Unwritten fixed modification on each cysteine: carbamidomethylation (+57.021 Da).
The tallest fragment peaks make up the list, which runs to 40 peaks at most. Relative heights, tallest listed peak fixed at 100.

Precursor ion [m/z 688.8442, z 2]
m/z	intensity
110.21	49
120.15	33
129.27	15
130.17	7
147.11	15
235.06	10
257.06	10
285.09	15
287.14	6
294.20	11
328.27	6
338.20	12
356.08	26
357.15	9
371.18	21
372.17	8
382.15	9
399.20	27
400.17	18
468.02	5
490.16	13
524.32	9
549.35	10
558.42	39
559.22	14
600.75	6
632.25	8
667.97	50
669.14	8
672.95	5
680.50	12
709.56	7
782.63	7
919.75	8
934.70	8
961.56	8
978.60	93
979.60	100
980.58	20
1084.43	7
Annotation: y1 +K (147.11), y2 +F (294.20), y7 (782.63), y9 +PV (978.60), y9++ (490.16), y10++ +H (558.42), y11++ +F (632.25), b3 +[Carbamyl]-AFH (399.20), y9-NH3 (961.56), y10-H2O++ (549.35), a3 (371.18), Imm-H (110.21), Imm-F (120.15)
Best hit: [Carbamyl]-AFHPVLCGSAFK
How sure: 75%
Observed mass: 1375.674 Da

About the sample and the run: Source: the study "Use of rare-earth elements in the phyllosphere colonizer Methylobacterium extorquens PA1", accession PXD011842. The analysed material came from Methylorubrum extorquens PA1. Conditions of this sample: strain: PA1; material: bacterial cells. Proteins were digested with trypsin. Which instrument and fragmentation? Orbitrap Fusion and HCD. MS2 resolution: low (0.5 m/z tolerance).